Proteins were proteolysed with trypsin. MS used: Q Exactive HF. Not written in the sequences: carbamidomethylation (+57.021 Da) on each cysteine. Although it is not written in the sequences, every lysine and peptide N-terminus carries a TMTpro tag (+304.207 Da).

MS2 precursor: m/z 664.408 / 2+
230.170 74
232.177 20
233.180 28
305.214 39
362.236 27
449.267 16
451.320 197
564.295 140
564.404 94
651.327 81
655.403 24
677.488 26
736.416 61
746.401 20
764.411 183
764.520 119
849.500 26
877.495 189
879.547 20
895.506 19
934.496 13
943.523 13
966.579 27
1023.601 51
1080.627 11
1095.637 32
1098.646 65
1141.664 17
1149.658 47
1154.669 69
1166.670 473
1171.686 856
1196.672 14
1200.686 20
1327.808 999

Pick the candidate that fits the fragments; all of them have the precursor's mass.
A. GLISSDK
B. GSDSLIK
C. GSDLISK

B, namely GSDSLIK. The number of matched b and y ions is 4 for A, 12 for B and 8 for C.

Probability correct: 0.99
Identified fragments:
| m/z | ion |
|---|---|
| 1327.81 | p |
| 451.32 | y1 |
| 877.50 | b6 |
| 764.41 | b5 |
| 564.30 | b3 |
| 764.52 | y4 |
| 564.40 | y2 |
| 651.33 | b4 |
| 736.42 | a5 |
| 305.21 | intact tag |
| 966.58 | y6 |
| 362.24 | b1 |
| 849.50 | a6 |
| 677.49 | y3 |
| 655.40 | p-H2O++ |
| 879.55 | y5 |
| 746.40 | b5-H2O |
| 449.27 | b2 |